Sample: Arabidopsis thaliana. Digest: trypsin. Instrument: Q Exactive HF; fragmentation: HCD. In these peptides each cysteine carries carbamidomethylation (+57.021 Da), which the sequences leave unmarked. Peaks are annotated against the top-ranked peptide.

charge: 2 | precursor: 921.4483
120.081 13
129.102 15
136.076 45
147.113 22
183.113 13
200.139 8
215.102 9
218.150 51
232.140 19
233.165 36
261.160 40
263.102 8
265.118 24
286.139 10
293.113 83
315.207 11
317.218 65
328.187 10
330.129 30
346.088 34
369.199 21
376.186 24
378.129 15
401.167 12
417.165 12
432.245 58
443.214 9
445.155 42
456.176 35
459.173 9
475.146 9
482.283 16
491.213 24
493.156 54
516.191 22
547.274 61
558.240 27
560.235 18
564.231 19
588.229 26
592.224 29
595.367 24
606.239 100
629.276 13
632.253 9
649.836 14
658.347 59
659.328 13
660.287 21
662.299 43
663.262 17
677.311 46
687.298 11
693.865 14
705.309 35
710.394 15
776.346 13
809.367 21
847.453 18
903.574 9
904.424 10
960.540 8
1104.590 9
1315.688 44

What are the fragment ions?
232.140	y2
369.199	y3
482.283	y4
595.367	y5
710.394	y6
847.453	y7
960.540	y8
1104.590	y10
1315.688	y12
658.347	y12²⁺
693.865	y13²⁺
293.113	b2
456.176	b3
649.836	y12-NH3²⁺
558.240	b10-NH3²⁺
265.118	a2
136.076	Imm-Y

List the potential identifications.
YEYAPNGSLHDILHGR
Probability correct: 0.99